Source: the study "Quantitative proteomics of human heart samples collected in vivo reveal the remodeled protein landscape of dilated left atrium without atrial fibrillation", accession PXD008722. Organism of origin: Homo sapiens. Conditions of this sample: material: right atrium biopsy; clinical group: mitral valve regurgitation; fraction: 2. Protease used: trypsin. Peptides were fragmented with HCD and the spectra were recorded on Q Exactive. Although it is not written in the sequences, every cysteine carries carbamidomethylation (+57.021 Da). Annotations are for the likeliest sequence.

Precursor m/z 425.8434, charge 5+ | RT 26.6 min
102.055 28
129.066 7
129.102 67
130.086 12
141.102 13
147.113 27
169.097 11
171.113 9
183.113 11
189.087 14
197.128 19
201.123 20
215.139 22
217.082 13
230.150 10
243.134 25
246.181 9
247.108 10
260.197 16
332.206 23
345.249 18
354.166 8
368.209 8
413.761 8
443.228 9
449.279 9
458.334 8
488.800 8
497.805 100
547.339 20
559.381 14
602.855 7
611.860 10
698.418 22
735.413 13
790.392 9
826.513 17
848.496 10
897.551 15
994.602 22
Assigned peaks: 497.805 is y(9)++; 129.102 is y(1)-H2O; 102.055 is imm E; 147.113 is y(1); 243.134 is internal EI; 332.206 is y(9)+++; 994.602 is y(9); 215.139 is internal EI-CO; 698.418 is y(6); 547.339 is y(10)++; 197.128 is internal VP; 826.513 is y(7); 260.197 is y(2); 897.551 is y(8); 189.087 is internal SE-CO; 141.102 is internal PA-CO; 217.082 is internal SE; 130.086 is y(1)-NH3; 169.097 is internal PA; 611.860 is y(11)++; 230.150 is b(2); 449.279 is y(8)++; 171.113 is internal LG; 790.392 is b(8); 488.800 is y(9)-H2O++; 413.761 is y(7)++; 602.855 is y(11)-H2O++
Proposed peptide: TKLGSSSEIEVPAKTTHVLK
Estimated probability: 99%
Modified residues: none
Elemental formula: C93H161N25O31
Bond coverage: 10 of 19
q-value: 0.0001
Taxon: Homo sapiens
Precursor neutral mass: 2124.181 Da